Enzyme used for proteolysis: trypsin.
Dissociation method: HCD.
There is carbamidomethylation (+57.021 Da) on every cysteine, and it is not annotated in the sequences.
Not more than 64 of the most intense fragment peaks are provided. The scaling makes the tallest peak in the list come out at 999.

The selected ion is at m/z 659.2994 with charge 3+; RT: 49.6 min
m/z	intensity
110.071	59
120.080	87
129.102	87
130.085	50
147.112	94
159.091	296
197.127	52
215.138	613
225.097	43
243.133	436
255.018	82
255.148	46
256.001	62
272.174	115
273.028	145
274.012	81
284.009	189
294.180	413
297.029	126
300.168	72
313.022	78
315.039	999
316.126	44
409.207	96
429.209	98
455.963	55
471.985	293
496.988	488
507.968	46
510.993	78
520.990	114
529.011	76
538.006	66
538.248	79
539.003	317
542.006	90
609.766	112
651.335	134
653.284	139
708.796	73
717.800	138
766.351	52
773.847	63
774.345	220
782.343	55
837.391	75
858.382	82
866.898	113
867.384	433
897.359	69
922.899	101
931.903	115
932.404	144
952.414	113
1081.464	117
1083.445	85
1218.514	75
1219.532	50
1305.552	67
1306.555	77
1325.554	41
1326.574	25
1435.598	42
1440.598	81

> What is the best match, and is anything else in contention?
IEWLESHQ[Deamidated]DADIEDFK (firm, 99%)

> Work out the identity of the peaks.
- 147.112: y1
- 294.180: y2
- 409.207: y3
- 538.248: y4
- 651.335: y5
- 766.351: y6
- 837.391: y7
- 952.414: y8
- 1081.464: y9
- 1218.514: y10
- 609.766: y10^2
- 1305.552: y11
- 653.284: y11^2
- 717.800: y12^2
- 774.345: y13^2
- 867.384: y14^2
- 931.903: y15^2
- 243.133: b2
- 429.209: b3
- 1325.554: b11
- 129.102: y1-H2O
- 130.085: y1-NH3
- 708.796: y12-H2O^2
- 858.382: y14-H2O^2
- 922.899: y15-H2O^2
- 215.138: a2
- 225.097: int SH
- 272.174: int WL-CO
- 300.168: int WL
- 316.126: int EW
- 110.071: imm(H)
- 120.080: imm(F)
- 159.091: imm(W)
- 932.404: y15^2+i
- 1306.555: y11+i

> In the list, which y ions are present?
y1, y2, y3, y4, y5, y6, y7, y8, y9, y10, y11, y12, y13, y14 and y15.

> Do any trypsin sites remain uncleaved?
It has none.

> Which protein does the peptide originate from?
Endoplasmic reticulum chaperone BiP (HSPA5, P11021), residues 602 to 617.

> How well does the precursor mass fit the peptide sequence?
The theoretical value, m/z 659.3022, yields a relative error of -4.2 ppm.